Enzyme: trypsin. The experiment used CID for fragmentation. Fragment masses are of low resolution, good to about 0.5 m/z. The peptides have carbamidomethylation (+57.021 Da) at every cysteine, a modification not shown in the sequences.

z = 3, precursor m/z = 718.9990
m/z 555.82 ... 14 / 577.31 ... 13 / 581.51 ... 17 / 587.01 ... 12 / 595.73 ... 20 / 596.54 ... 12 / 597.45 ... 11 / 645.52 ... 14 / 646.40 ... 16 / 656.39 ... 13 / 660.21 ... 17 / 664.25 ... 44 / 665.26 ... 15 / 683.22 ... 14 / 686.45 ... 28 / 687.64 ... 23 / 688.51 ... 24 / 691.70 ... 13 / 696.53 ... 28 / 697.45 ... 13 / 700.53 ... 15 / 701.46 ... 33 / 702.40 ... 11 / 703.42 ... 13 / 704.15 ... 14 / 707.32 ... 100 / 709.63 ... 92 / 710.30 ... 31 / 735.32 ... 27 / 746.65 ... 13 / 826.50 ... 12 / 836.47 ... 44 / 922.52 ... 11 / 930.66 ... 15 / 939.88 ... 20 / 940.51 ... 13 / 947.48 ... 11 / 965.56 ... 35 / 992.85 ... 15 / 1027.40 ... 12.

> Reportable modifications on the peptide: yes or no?
No modification to report.

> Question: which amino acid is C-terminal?
Lysine, written K.

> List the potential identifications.
YIKEYESNYETASDDSLK
Confidence: near certain

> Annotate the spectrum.
y6 = 664.25, y8 = 836.47, y9 = 965.56, y7 = 735.32, b9++ = 595.73, b10++ = 660.21, b12++ = 746.65, y5 = 577.31, b6 = 826.50, b8 = 1027.40

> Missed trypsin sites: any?
Yes, 1: after K3.

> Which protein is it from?
Uncharacterized protein (NWMN_1123, A0A0H3KFY5), residues 300 to 317.

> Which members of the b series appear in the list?
b6, b8, b9, b10 and b12.

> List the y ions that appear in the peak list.
y5, y6, y7, y8 and y9.